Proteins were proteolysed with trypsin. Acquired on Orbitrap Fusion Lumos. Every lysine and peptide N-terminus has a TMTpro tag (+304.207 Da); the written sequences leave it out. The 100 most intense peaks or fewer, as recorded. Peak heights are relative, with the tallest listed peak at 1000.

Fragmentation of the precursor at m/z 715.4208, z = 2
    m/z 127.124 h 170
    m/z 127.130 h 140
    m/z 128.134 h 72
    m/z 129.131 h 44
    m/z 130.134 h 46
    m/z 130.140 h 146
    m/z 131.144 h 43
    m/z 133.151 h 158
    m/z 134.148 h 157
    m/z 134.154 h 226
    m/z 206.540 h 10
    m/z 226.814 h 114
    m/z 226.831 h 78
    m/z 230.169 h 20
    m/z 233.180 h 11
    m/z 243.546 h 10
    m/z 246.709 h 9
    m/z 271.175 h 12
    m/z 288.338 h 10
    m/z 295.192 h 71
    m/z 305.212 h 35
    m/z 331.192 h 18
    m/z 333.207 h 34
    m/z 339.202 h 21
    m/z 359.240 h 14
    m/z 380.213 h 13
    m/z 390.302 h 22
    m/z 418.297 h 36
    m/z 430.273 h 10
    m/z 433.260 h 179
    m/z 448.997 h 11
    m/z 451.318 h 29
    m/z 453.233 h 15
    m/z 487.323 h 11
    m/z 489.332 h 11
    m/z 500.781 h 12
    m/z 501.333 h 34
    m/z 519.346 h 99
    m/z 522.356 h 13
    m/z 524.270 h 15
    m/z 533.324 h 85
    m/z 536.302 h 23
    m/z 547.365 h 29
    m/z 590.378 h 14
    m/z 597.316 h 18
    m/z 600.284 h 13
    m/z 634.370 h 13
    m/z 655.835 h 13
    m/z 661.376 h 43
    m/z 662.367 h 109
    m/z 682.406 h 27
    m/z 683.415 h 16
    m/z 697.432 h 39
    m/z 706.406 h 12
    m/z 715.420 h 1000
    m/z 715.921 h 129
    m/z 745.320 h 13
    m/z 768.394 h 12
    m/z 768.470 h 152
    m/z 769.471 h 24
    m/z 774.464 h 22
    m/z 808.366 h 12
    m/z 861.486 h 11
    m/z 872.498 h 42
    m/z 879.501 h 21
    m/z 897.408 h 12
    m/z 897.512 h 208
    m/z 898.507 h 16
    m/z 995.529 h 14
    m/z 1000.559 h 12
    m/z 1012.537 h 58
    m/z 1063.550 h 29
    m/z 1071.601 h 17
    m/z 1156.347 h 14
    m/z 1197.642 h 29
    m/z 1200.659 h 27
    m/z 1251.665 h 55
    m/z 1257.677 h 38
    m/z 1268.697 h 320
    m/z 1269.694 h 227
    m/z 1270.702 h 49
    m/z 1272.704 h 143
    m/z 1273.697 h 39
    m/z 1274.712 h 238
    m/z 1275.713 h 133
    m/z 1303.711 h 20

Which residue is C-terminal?
R (arginine).

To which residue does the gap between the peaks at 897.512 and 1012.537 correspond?
Delta = 115.025; match: aspartate (D) (residue mass 115.027).

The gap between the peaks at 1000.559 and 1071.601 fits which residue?
Subtraction gives 71.042, which matches the residue mass of alanine (A) (71.037).

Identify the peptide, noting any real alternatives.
{"LDEPLQAALR": "almost certain"}

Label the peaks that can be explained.
127.124,tag reporter
127.130,tag reporter
128.134,tag reporter
129.131,tag reporter
130.134,tag reporter
130.140,tag reporter
131.144,tag reporter
133.151,tag reporter
134.148,tag reporter
134.154,tag reporter
271.175,y(2)-NH3
305.212,tag ion
339.202,internal PLQ
359.240,y(3)
390.302,a(1)
418.297,b(1)
430.273,y(4)
533.324,b(2)
634.370,a(3)
662.367,b(3)
706.406,parent-H2O^2
715.420,parent^2
715.921,parent^2 iso1
768.470,y(7)
769.471,y(7) iso1
872.498,b(5)
879.501,y(8)-H2O
897.512,y(8)
898.507,y(8) iso1
1000.559,b(6)
1012.537,y(9)
1071.601,b(7)

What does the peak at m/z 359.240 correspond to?
Assignment for m/z 359.240: y(3), i.e. the last 3 residues (ALR), charge 1+.